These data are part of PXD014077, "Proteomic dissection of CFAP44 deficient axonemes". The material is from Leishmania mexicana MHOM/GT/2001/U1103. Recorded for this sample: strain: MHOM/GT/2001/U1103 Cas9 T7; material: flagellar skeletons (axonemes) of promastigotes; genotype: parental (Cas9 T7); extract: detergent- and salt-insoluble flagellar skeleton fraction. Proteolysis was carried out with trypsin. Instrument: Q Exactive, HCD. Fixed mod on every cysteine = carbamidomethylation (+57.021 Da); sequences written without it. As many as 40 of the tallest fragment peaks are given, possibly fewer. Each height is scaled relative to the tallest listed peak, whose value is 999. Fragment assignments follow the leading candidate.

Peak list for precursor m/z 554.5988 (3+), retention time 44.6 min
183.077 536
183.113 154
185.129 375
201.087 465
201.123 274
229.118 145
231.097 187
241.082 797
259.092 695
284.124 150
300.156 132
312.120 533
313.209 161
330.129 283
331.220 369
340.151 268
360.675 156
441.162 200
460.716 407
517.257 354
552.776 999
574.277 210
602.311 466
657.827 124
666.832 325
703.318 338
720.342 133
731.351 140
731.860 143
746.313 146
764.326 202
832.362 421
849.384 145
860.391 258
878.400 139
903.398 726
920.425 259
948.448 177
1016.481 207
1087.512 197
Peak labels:
mz,ion
331.22,y2
720.34,y5
360.68,y5++
849.38,y6
920.43,y7
460.72,y7++
517.26,y8++
552.78,y9++
602.31,y10++
666.83,y11++
731.35,y12++
201.09,b2
330.13,b3
313.21,y2-H2O
574.28,y4-NH3
703.32,y5-NH3
832.36,y6-NH3
903.40,y7-NH3
1016.48,y8-NH3
1087.51,y9-NH3
657.83,y11-H2O++
183.08,b2-H2O
312.12,b3-H2O
441.16,b4-H2O
185.13,internal AL
201.12,internal EV-CO
229.12,internal EV
231.10,internal EE-CO
241.08,internal EE-H2O
259.09,internal EE
300.16,internal EVA
Top hit: EAEEVALAEEMERR, probability 99%
Theoretical neutral mass: 1660.7726 Da
Mass error: +1.2 ppm
Backbone bonds with an ion: 9 of 13
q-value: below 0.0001
Measured neutral mass: 1660.775 Da